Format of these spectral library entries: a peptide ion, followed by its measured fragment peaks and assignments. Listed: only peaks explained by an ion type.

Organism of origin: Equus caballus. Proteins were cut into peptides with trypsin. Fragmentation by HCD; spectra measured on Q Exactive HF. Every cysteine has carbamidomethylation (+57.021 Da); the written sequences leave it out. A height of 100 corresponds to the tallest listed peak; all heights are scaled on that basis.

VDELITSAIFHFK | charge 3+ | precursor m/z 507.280
110.0721	21	imm H
120.0815	28	imm F
129.1027	10	y1-H2O
147.1133	13	y1
187.1088	49	a2
187.1450	12	internal-IT-CO
197.1300	17	internal-IT-H2O
199.1816	37	internal-LI-CO
215.1041	62	b2
215.1398	40	internal-IT
217.0831	24	internal-DE-CO
227.1762	15	internal-LI
243.1353	26	internal-EL
245.0781	100	internal-DE
257.1413	10	internal-FH-CO
285.1363	34	internal-FH
294.1828	23	y2
344.1473	31	b3
358.1624	49	internal-DEL
398.2213	10	internal-IFH
431.2425	40	y3
457.2312	15	b4
578.3116	49	y4
691.3974	27	y5
762.4316	29	y6
849.4656	51	y7
950.5129	89	y8
1063.5936	25	y9
Probability: 0.99

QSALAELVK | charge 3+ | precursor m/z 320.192
72.0817	32	imm V
84.0453	25	imm E-H2O
84.0817	17	imm K-NH3
86.0973	100	imm L/I
101.0717	6	a1
102.0558	52	imm E
129.1030	25	y1-H2O
130.0869	30	y1-NH3
147.1135	63	y1
173.0926	4	internal-AE-CO
185.1658	12	internal-LV-CO
198.0885	7	b2-H2O
201.0875	7	internal-AE
213.1608	5	internal-LV
215.1398	6	internal-EL-CO
216.0988	22	b2
228.1717	3	y2-H2O
243.1353	10	internal-EL
246.1825	32	y2
269.1255	18	b3-H2O
272.1613	6	internal-SAL
287.1364	37	b3
314.1719	4	internal-LAE
359.2665	19	y3
372.2266	3	a4
382.2101	12	b4-H2O
383.1948	5	b4-NH3
400.2209	16	b4
453.2464	5	b5-H2O
470.2993	17	y4-H2O
488.3108	12	y4
559.3470	5	y5
Probability: 0.99

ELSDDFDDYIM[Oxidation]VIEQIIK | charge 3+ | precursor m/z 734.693
203.0672	14	internal-SD
215.1401	78	a2
219.1173	18	internal-M[Oxidation]V-CO
225.1243	17	b2-H2O
243.1351	24	b2
247.1130	10	internal-M[Oxidation]V
258.1099	13	internal-EQ
260.1979	24	y2
261.1287	10	internal-IM[Oxidation]
312.1567	15	b3-H2O
318.0947	37	internal-SDD
360.1971	11	internal-IM[Oxidation]V
371.1945	38	internal-IEQ
373.2835	14	y3
378.1318	20	internal-DDF
470.2646	11	internal-VIEQ
493.1584	13	internal-DDFD
501.3416	24	y4
542.2122	30	b5-H2O
630.3847	64	y5
689.2803	13	b6-H2O
743.4691	100	y6
842.5383	91	y7
919.3348	14	b8-H2O
925.5752	60	y8-CH4SO
937.3455	37	b8
989.5734	97	y8
1038.6573	13	y9-CH4SO
1082.4010	16	b9-H2O
1100.4087	36	b9
1102.6580	20	y9
1213.4922	10	b10
Probability: 0.99

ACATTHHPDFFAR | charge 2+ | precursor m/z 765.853
110.0721	21	imm H
175.1201	13	y1
232.0763	17	b2
235.1194	4	internal-HP
275.1270	7	internal-HH
303.1134	9	b3
445.2213	5	y7++
487.1998	7	b5-H2O
513.7520	9	y8++
540.2952	32	y4
564.2725	4	y9++
614.2736	13	a6
614.7987	7	y10++
624.2601	10	b6-H2O
642.2683	18	b6
650.3179	11	y11++
655.3228	6	y5
730.3339	10	y12++
751.3322	21	a7
752.3751	100	y6
756.8486	13	parent-H2O++
779.3281	24	b7
889.4357	54	y7
1026.4965	25	y8
1127.5416	12	y9
1228.5920	9	y10
Probability: 0.99

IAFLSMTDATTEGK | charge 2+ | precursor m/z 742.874
120.0815	85	imm F
129.1028	3	y1-H2O
147.1134	3	y1
157.1344	25	a2
185.1293	54	b2
191.1185	5	internal-AF-CO
201.1237	4	internal-LS
204.1355	9	y2
219.1139	9	internal-AF
233.1658	29	internal-FL-CO
261.1611	13	internal-FL
315.1664	3	y3-H2O
330.1826	4	internal-FLS-H2O
332.1985	48	b3
333.1768	3	y3
348.1923	6	internal-FLS
419.2299	3	internal-AFLS
434.2271	12	y4
511.7290	3	y10-H2O++
535.2751	13	y5
606.3132	14	y6
721.3377	15	y7
804.3740	2	y8-H2O
822.3864	33	y8
935.4062	3	y9-H2O
953.4265	30	y9
1022.4547	9	y10-H2O
1040.4600	100	y10
1135.5311	6	y11-H2O
1153.5446	33	y11
1300.6167	16	y12
1371.6443	8	y13
Probability: 0.99